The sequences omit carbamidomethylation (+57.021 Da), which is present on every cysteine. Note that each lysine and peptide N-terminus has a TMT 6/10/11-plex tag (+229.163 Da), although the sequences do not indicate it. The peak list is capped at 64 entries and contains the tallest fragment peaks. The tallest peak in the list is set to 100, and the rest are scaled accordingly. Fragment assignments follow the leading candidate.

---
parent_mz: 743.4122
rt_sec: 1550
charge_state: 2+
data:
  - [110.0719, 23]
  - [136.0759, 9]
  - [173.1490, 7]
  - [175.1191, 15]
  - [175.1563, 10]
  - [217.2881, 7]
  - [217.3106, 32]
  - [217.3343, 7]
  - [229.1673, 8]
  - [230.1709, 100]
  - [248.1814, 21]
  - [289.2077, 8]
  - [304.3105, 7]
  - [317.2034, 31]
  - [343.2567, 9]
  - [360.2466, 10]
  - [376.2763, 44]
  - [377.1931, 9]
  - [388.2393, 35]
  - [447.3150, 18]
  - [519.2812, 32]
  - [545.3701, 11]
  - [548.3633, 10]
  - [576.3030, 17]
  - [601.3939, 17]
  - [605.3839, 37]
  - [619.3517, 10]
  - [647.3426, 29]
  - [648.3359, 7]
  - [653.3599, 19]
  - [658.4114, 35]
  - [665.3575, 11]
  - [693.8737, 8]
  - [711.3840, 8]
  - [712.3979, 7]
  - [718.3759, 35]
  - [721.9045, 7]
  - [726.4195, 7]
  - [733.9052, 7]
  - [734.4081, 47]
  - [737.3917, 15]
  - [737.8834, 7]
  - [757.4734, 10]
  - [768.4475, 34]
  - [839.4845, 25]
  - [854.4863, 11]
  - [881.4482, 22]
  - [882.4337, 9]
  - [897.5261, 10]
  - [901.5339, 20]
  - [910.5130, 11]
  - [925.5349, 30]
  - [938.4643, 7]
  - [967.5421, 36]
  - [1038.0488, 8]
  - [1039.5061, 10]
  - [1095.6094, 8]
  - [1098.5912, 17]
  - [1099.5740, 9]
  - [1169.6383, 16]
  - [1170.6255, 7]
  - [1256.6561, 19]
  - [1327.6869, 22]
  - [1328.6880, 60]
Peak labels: 376.2763 is y1, 447.3150 is y2, 548.3633 is y3, 605.3839 is y4, 768.4475 is y5, 839.4845 is y6, 910.5130 is y7, 967.5421 is y8, 1098.5912 is y9, 317.2034 is b1, 388.2393 is b2, 519.2812 is b3, 576.3030 is b4, 647.3426 is b5, 718.3759 is b6, 881.4482 is b7, 938.4643 is b8, 1039.5061 is b9, 289.2077 is a1, 360.2466 is a2, 734.4081 is p-H2O++, 136.0759 is Y immonium, 230.1709 is cleaved tag
Potential peptides:
1. SAMGAAYGTAK: 0.99
PTMs: only the fixed ones
Error: +2.4 ppm
Peptide ends: one end was not made by the enzyme
Order not shown by the fragments: none

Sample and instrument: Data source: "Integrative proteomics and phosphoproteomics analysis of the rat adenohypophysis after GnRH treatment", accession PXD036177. The sample was prepared from Rattus norvegicus. Sample details: material: adenohypophysis; multiplexed conditions: negative control and GnRH (gonadorelin) treated. Digest: trypsin. Spectra from Q Exactive HF, fragmentation method HCD.